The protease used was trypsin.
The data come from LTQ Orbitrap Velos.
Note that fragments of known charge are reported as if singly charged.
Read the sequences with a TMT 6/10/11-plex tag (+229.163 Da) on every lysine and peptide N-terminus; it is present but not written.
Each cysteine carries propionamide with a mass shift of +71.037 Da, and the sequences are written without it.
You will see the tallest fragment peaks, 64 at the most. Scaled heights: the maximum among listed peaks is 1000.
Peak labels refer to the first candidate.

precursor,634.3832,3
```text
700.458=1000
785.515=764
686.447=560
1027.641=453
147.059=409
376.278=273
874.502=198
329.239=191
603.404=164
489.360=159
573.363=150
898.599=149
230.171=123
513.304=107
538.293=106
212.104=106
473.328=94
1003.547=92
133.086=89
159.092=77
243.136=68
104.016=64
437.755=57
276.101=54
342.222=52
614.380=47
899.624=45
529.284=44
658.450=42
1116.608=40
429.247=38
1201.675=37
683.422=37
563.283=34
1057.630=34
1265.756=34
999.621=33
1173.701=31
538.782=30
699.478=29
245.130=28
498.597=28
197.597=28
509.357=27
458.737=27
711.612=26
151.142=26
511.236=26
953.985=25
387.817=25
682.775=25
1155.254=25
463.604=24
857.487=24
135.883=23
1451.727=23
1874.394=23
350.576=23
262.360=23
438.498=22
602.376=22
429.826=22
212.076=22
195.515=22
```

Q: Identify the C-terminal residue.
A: Lysine, symbol K.

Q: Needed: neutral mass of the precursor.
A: Multiplying (m/z − 1.00728) by 3 gives a neutral mass of 1900.128 Da.

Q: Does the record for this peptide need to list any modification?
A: Modifications to report: none.

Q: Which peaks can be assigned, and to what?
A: 376.278: y1 +K; 489.360: y2 +L; 603.404: y3 +N; 700.458: y4 +P; 874.502: y5 +C; 437.755: y5 2+; 1003.547: y6 +E; 329.239: b1 +V; 573.363: b3 +PF; 686.447: b4 +L; 785.515: b5 +V; 898.599: b6 +L; 1027.641: b7 +E; 1201.675: b8 +C; 683.422: y4-NH3; 342.222: y4-NH3 2+; 857.487: y5-NH3; 429.247: y5-NH3 2+; 658.450: a4; 212.104: int. PN; 243.136: int. LE; 245.130: int. PF; 230.171: whole tag

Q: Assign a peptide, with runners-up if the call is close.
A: VPFLVLECPNLK
Probability correct: 0.99
Other contenders: none close

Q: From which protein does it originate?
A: Oligosaccharyltransferase complex subunit OSTC (Ostc, Q78XF5), residues 7 to 18.